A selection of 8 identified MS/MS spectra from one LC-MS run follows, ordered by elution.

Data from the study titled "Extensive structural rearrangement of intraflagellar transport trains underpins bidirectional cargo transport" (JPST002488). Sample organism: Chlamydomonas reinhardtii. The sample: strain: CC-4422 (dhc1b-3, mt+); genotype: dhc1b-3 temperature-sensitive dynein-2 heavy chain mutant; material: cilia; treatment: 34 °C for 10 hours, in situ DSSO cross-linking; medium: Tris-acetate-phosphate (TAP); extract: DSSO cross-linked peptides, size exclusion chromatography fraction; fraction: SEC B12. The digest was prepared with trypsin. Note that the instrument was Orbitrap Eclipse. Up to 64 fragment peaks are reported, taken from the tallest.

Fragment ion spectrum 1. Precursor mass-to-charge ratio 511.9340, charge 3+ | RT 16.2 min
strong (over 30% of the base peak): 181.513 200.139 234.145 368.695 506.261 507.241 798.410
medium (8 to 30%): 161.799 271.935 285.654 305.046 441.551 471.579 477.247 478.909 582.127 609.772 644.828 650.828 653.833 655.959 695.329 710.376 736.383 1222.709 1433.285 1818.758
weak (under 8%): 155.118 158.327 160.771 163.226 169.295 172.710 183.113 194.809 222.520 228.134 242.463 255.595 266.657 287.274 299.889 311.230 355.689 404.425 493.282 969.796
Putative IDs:
  NLGREIDTKGSESK - 90%
Formula: C62H108N20O25
Bond coverage: 6 of 13
Assignments:
y2	234.145
y5	507.241
y7	736.383
y7(2+)	368.695
y12(2+)	653.833
y13(2+)	710.376
b2	228.134
b5(2+)	285.654
b7	798.410
b12(2+)	650.828
y12-H2O(2+)	644.828
a2	200.139
precursor-NH3(3+)	506.261

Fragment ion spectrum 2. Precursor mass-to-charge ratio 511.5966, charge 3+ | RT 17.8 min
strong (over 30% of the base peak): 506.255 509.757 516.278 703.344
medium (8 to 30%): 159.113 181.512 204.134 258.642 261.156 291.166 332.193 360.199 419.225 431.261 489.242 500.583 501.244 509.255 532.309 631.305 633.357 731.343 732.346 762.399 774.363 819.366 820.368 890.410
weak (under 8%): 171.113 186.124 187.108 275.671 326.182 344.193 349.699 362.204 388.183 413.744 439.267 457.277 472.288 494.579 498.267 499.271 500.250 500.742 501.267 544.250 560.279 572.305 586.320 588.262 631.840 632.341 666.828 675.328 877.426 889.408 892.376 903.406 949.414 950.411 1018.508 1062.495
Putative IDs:
  KGGTKLEGMDPGASGK - 99%
Formula: C63H109N19O23S
Bond coverage: 10 of 15
Assignments:
y2	204.134
y3	291.166
y4	362.204
y5	419.225
y6	516.278
y6(2+)	258.642
y7	631.305
y9	819.366
b2	186.124
b4	344.193
b5	472.288
b10(2+)	509.255
y2-NH3	187.108
y6-H2O	498.267
b4-H2O	326.182
b10-H2O(2+)	500.250
b10-NH3(2+)	500.742
Probably co-isolated: VAGGAGSAAC(cam)GNAEGGAR [z=3] - b2 171.113, y4 360.199, y5 489.242, y6 560.279, y8 731.343

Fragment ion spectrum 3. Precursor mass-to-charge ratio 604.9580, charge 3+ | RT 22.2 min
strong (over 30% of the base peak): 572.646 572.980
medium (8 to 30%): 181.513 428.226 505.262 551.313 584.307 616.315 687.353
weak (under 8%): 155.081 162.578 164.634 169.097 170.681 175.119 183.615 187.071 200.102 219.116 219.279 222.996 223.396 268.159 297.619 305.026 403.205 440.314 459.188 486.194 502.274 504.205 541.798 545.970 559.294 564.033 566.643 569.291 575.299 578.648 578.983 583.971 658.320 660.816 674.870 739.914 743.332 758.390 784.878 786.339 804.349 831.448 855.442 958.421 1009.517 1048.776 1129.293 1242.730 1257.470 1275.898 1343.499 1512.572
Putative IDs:
  SSNSQTAQPGPAAGGVNGGR - 99%
Formula: C71H117N27O29
Bond coverage: 11 of 19
Taxon: Chlamydomonas reinhardtii
Assignments:
y1	175.119
y4	403.205
y5	502.274
y6	559.294
y7	616.315
y8	687.353
y9	758.390
y10	855.442
y10(2+)	428.226
y12	1009.517
y12(2+)	505.262
y13(2+)	569.291
b5	504.205
b8	804.349
b10	958.421
b5-H2O	486.194
b8-H2O	786.339
internal AAG	200.102

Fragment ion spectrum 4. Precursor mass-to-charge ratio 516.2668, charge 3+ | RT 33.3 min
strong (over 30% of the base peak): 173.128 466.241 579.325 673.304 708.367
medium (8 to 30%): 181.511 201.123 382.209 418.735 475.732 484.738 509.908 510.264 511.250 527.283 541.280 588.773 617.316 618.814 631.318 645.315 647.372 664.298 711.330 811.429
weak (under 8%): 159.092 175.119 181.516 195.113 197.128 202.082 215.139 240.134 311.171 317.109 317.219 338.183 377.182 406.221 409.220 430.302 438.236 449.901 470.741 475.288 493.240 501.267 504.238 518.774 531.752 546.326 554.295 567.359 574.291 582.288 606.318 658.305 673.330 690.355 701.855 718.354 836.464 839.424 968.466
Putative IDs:
  (pyro)-QAKAEAEKEIGAYR - 99%
Formula: C67H107N19O23
Bond coverage: 11 of 13
Taxon: Chlamydomonas reinhardtii
Assignments:
y1	175.119
y2	338.183
y3	409.220
y4	466.241
y5	579.325
y6	708.367
y7	836.464
y7(2+)	418.735
y9(2+)	518.774
y11(2+)	618.814
b3	311.171
b4	382.209
b5	511.250
b6	582.288
b7	711.330
b8	839.424
b9	968.466
b9(2+)	484.738
b10(2+)	541.280
y6-H2O	690.355
y10-H2O(2+)	574.291
b5-H2O	493.240
b9-H2O(2+)	475.732
a6	554.295
a8	811.429
precursor-H2O(3+)	510.264

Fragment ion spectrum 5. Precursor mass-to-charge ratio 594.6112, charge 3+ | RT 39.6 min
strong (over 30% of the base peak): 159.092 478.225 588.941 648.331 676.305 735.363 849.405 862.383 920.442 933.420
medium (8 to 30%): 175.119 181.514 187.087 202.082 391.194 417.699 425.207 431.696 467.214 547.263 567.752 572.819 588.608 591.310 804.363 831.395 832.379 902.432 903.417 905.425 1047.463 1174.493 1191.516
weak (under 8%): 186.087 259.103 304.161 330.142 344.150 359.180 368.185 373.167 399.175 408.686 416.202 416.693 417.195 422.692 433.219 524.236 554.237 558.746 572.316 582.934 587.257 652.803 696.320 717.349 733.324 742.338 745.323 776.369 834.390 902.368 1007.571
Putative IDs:
  RFENEWANSGLSSER - 99%
Formula: C75H112N24O27
Bond coverage: 12 of 14
Taxon: Chlamydomonas reinhardtii
Assignments:
y1	175.119
y2	304.161
y3	391.194
y4	478.225
y5	591.310
y6	648.331
y7	735.363
y7(2+)	368.185
y8	849.405
y8(2+)	425.207
y9	920.442
b3	433.219
b4	547.263
b5	676.305
b6	862.383
b6(2+)	431.696
b7	933.420
b7(2+)	467.214
b8	1047.463
b8(2+)	524.236
b9(2+)	567.752
b10	1191.516
b11(2+)	652.803
b12(2+)	696.320
b14(2+)	804.363
y7-H2O	717.349
y7-H2O(2+)	359.180
y8-H2O	831.395
y8-NH3	832.379
y8-H2O(2+)	416.202
y8-NH3(2+)	416.693
y9-H2O	902.432
y9-NH3	903.417
b5-NH3(2+)	330.142
b6-H2O(2+)	422.692
b9-H2O(2+)	558.746
b10-NH3	1174.493
b10-H2O(2+)	587.257
a6	834.390
a7	905.425
precursor-H2O(3+)	588.608
precursor-NH3(3+)	588.941
internal AN	186.087
internal NS	202.082
internal NSG	259.103
internal LSSE	417.195
imm(W)	159.092

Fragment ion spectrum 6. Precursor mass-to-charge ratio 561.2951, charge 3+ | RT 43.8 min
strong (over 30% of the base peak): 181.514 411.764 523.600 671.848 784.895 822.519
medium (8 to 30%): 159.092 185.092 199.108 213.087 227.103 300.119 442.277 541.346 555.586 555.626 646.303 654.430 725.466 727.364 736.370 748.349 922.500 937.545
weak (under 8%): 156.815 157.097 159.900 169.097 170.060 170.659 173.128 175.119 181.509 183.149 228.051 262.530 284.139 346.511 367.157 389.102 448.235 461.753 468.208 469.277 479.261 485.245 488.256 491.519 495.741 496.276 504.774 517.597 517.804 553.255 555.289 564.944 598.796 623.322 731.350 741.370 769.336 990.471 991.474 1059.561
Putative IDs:
  LPEPWHSKLDGFQK - 99%
Formula: C79H116N20O21
Bond coverage: 7 of 13
Taxon: Chlamydomonas reinhardtii
Assignments:
y4	479.261
y8	922.500
y8(2+)	461.753
y9	1059.561
y11(2+)	671.848
y11(3+)	448.235
y12(2+)	736.370
y13(2+)	784.895
y13(3+)	523.600
b5	623.322
b8(2+)	488.256
y12-H2O(2+)	727.364
a2	183.149
precursor-H2O(3+)	555.289
imm(W)	159.092
precursor-H2O(3+) iso1	555.626

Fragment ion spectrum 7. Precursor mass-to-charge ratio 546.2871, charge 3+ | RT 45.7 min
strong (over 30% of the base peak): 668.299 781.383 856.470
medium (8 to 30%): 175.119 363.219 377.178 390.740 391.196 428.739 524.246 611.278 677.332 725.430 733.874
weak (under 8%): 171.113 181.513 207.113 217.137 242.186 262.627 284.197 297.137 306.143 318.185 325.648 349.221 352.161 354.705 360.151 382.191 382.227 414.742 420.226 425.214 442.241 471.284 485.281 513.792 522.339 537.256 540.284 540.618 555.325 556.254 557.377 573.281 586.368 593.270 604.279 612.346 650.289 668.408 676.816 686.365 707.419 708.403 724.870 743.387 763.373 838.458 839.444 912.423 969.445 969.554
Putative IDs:
  GLIKQQGMLGSFSDR - 99%
Formula: C70H117N21O22S
Bond coverage: 10 of 14
Taxon: Chlamydomonas reinhardtii
Assignments:
y1	175.119
y3	377.178
y4	524.246
y4(2+)	262.627
y5	611.278
y5(2+)	306.143
y6	668.299
y7	781.383
y7(2+)	391.196
y8	912.423
y9	969.445
y12(2+)	677.332
y13(2+)	733.874
b2	171.113
b3	284.197
b6	668.408
b7	725.430
b7(2+)	363.219
b8	856.470
b8(2+)	428.739
b9	969.554
b9(2+)	485.281
b10(2+)	513.792
y3-NH3	360.151
y5-H2O	593.270
y5-H2O(2+)	297.137
y6-H2O	650.289
y6-H2O(2+)	325.648
y7-H2O	763.373
y7-H2O(2+)	382.191
y11-H2O(2+)	604.279
y13-H2O(2+)	724.870
b5-H2O	522.339
b7-H2O	707.419
b7-NH3	708.403
b7-NH3(2+)	354.705
b8-H2O	838.458
b8-NH3	839.444
b8-NH3(2+)	420.226
precursor-H2O(3+)	540.284
internal IK	242.186
internal KQQG	442.241
precursor-H2O(3+) iso1	540.618

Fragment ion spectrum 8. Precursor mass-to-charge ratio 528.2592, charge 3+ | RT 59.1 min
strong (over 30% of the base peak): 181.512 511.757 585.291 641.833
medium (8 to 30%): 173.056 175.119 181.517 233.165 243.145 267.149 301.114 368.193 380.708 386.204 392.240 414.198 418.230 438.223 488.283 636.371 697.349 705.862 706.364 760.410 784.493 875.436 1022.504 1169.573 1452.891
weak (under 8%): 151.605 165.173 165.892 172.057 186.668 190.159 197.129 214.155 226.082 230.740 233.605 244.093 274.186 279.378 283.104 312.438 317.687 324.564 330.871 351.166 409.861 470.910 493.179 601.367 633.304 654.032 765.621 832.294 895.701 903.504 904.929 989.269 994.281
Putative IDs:
  GDQLFFDWRPSSK - 99%
Formula: C73H103N19O21
Bond coverage: 7 of 12
Taxon: Chlamydomonas reinhardtii
Assignments:
y4	418.230
y6	760.410
y6(2+)	380.708
y7	875.436
y7(2+)	438.223
y8	1022.504
y8(2+)	511.757
y9	1169.573
y9(2+)	585.291
y10(2+)	641.833
y11(2+)	705.862
y11(3+)	470.910
b2	173.056
b3	301.114
b4	414.198
y11-NH3(2+)	697.349
b3-H2O	283.104
a4	386.204
internal DQ	244.093